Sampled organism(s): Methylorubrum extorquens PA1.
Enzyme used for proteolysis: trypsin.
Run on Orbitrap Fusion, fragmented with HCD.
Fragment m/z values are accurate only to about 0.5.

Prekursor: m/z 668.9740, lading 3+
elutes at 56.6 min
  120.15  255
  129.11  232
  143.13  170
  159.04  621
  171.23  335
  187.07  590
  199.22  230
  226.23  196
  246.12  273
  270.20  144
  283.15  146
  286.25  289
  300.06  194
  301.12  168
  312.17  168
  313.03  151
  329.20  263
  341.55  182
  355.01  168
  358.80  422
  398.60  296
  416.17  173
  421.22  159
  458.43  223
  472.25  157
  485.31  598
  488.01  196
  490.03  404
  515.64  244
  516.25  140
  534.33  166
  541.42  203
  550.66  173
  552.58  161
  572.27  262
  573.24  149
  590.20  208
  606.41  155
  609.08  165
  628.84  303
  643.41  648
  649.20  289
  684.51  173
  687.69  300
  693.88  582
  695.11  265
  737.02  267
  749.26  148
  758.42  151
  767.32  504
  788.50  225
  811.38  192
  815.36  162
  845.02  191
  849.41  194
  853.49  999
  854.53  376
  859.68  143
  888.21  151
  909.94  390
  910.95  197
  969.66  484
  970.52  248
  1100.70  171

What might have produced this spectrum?
1. DALGDFTGQMPGKDGGEPGR (99%)

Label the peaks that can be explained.
imm F (120.15) | a2 (159.04) | b2 (187.07) | b3 (300.06) | y3-NH3 (312.17) | y3 (329.20) | b5 (472.25) | y10++ (485.31) | y11++ or y16+++ (550.66) | y6 (572.27) | y13++ (643.41) | y14++ (693.88) | b15-H2O++ (737.02) | y15++ (767.32) | y8 (815.36) | y17++ (853.49) | y18++ (909.94) | y10 (969.66) | y10 13C (970.52)

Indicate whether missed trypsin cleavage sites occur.
1 (after K13).

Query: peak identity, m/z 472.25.
At m/z 472.25 the ion is b5, which denotes the first 5 residues (DALGD), charge 1+.